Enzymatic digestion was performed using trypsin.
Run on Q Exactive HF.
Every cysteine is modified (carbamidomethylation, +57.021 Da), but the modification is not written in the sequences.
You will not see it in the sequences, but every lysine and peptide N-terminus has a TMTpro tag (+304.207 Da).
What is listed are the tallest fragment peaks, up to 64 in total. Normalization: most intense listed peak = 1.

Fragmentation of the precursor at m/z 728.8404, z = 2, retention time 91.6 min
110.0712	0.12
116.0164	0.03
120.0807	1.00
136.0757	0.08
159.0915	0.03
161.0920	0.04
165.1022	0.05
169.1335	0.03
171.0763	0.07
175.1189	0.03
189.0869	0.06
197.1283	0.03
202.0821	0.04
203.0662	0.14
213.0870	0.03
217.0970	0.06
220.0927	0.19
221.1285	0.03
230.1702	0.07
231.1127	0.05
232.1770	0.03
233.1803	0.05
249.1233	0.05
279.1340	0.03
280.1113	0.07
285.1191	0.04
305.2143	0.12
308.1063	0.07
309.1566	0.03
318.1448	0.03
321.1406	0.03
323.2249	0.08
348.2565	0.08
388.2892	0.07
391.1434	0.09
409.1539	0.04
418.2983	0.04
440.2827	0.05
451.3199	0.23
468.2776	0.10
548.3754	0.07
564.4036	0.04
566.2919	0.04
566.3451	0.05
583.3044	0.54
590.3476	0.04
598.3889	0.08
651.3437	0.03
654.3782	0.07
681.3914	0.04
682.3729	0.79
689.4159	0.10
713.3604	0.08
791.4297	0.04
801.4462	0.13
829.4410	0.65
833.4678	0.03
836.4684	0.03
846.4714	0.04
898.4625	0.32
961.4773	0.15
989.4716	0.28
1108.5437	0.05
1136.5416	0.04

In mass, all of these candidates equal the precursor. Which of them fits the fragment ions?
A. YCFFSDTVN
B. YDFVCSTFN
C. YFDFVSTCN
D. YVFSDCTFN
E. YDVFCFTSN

Answer: E
Ion matches (b and y): 1 for A, 4 for B, 1 for C, 2 for D and 8 for E.

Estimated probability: 0.99
Matched peaks: y2 (220.0927) | y3 (321.1406) | b1 (468.2776) | b2 (583.3044) | b3 (682.3729) | b4 (829.4410) | b5 (989.4716) | b6 (1136.5416) | y2-H2O (202.0821) | y2-NH3 (203.0662) | a1 (440.2827) | a3 (654.3782) | a4 (801.4462) | a5 (961.4773) | a6 (1108.5437) | internal TS-CO (161.0920) | internal TS-H2O (171.0763) | internal TS (189.0869) | internal FT-CO (221.1285) | internal FT-H2O (231.1127) | internal FT (249.1233) | internal FC-CO (280.1113) | internal FC (308.1063) | internal CFT-H2O (391.1434) | internal CFT (409.1539) | Imm-F (120.0807) | Imm-Y (136.0757) | whole tag (305.2143)